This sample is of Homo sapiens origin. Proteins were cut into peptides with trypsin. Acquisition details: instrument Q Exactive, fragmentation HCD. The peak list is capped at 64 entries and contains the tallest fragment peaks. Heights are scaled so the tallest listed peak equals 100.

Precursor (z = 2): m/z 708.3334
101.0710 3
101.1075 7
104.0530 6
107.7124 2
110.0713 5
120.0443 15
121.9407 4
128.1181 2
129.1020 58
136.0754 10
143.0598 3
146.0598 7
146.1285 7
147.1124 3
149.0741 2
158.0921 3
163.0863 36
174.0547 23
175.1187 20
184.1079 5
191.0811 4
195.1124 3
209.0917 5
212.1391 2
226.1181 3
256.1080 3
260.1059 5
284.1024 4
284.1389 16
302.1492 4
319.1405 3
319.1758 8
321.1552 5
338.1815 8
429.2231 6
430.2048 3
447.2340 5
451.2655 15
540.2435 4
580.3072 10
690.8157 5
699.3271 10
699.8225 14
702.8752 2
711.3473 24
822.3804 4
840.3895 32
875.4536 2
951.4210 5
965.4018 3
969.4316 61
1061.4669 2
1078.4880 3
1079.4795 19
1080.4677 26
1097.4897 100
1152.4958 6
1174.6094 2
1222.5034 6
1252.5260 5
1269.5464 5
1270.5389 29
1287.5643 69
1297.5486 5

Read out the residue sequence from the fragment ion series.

For the precursor at m/z 708.3334 in charge state 2+, the neutral mass is 1414.652 Da.

We read the y series from the C-terminus, starting from water plus a proton (19.018):
y1 175.1187: +156.1009 = R
y2 338.1815: +163.0628 = Y
y3 451.2655: +113.0840 = L/I
y4 580.3072: +129.0417 = E
y5 711.3473: +131.0401 = M
y6 840.3895: +129.0422 = E
y7 969.4316: +129.0421 = E
y8 1097.4897: +128.0581 = Q
y9 1287.5643: +190.0746 = W(+3.99)
End of the y ladder to MH+: 128.10 = K

Reading the b ions from the N-terminus, with a proton (1.007) as the start:
b(n) 319.1758: +318.1685 = an unassigned stretch
b(n) 447.2340: +128.0582 = Q
b(n) 965.4018: +518.1678 = an unassigned stretch
b(n) 1078.4880: +113.0862 = L/I
(MH+ - H2O) less the final b ion: 319.16 = possibly R + Y

Answer: the peptide is KW[+3.9949]QEEMELYR, with calculated mass 1414.655 Da. These steps cannot tell L from I.

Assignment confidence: 90%
Peak assignments: {"175.1187": "y1", "338.1815": "y2", "451.2655": "y3", "580.3072": "y4", "711.3473": "y5", "840.3895": "y6", "969.4316": "y7", "1097.4897": "y8", "1287.5643": "y9", "319.1758": "b2", "447.2340": "b3", "965.4018": "b7", "1078.4880": "b8", "158.0921": "y1-NH3", "321.1552": "y2-NH3", "822.3804": "y6-H2O", "951.4210": "y7-H2O", "1079.4795": "y8-H2O", "1080.4677": "y8-NH3", "540.2435": "y8-H2O++", "1269.5464": "y9-H2O", "1270.5389": "y9-NH3", "302.1492": "b2-NH3", "429.2231": "b3-H2O", "430.2048": "b3-NH3", "1061.4669": "b8-NH3", "101.1075": "a1", "699.3271": "precursor-H2O++", "699.8225": "precursor-NH3++", "319.1405": "int(W[+3.9949]Q)", "101.0710": "Q immonium", "104.0530": "M immonium", "136.0754": "Y immonium"}